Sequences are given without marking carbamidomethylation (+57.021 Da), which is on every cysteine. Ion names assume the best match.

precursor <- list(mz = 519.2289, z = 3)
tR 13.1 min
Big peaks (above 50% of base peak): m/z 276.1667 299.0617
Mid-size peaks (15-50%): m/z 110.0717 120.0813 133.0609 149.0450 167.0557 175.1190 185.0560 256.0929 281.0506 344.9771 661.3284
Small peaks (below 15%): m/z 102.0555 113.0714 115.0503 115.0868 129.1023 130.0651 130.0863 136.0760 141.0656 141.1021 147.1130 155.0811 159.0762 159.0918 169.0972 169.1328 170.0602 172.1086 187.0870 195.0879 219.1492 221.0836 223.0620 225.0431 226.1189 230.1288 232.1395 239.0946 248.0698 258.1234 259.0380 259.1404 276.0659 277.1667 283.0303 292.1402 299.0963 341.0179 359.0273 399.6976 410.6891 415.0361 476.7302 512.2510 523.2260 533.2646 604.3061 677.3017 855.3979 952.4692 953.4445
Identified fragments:
H immonium 110.0717
W immonium 159.0918
y(1) 175.1190
internal-APG 226.1189
a(2) 248.0698
y(2)-NH3 259.1404
b(2) 276.0659
y(2) 276.1667
internal-PGH 292.1402
y(8)++ 399.6976
y(10)++ 476.7302
y(11)++ 512.2510
y(5) 533.2646
y(6) 604.3061
y(7) 661.3284
y(9) 855.3979
y(10) 952.4692
Likeliest peptide: DCAWAPGHGAAADTR
Match confidence: 99%
PTMs: only the fixed ones | Chemical formula: C64H94N22O22S | Calculated monoisotopic mass: 1554.6634 Da | Error: +1.0 ppm | Share of listed intensity explained: 33% | Backbone bonds with an ion: 10 of 14 | Protein: Transcription factor SOX-18 (SOX18, P35713) | Location: 19-33 | Protein's organism: Homo sapiens | Measured neutral mass: 1554.665 Da | Residues the ladder does not order: D1-C2, A3-W4, A11-D13

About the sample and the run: Species of origin: Homo sapiens. Sample details: strain: HUVEC (primary human umbilical vein endothelial cells); material: endothelial cells; treatment: interleukin 1-beta; extract: nuclear protein fraction; method: label-free DDA, Q Exactive. The proteins had been digested by trypsin. Fragmentation method: HCD.